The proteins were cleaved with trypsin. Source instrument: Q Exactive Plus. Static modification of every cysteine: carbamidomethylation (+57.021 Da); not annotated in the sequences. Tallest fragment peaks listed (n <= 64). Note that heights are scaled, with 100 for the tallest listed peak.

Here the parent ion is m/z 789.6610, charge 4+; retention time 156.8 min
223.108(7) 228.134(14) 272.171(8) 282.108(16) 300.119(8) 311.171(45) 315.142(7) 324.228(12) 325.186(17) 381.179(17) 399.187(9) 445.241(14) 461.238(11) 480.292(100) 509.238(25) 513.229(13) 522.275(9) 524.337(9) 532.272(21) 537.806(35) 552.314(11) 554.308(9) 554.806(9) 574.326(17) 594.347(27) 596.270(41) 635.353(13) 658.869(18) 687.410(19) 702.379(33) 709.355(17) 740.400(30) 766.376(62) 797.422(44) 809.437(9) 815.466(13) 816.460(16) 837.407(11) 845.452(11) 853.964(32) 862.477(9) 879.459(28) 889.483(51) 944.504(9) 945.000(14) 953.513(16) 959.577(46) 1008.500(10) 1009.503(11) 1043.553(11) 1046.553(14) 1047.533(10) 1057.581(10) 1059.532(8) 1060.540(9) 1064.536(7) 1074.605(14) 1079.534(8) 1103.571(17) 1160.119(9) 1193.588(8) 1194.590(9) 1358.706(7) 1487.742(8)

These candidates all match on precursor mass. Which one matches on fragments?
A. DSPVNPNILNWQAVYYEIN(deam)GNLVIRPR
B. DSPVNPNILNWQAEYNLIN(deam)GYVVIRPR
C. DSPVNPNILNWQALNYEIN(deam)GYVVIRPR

The answer is C. Count of matched b and y ions: 12 for A, 17 for B and 20 for C.

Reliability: 99%
Assigned peaks: y2 (272.171), y8 (959.577), y8²⁺ (480.292), y9 (1074.605), y9²⁺ (537.806), y10²⁺ (594.347), y11²⁺ (658.869), y12²⁺ (740.400), y13²⁺ (797.422), y14²⁺ (853.964), y15²⁺ (889.483), y16²⁺ (953.513), y17²⁺ (1046.553), y18²⁺ (1103.571), y19²⁺ (1160.119), b3 (300.119), b4 (399.187), b5 (513.229), b8 (837.407), b10 (1064.536), y9-NH3 (1057.581), y14-NH3²⁺ (845.452), y16-H2O²⁺ (944.504), y16-NH3²⁺ (945.000), b3-H2O (282.108), b4-H2O (381.179), internal NI (228.134), internal PVN (311.171), internal WQ (315.142), internal PNI (325.186), internal PNILN (552.314), internal PVNPNI (635.353)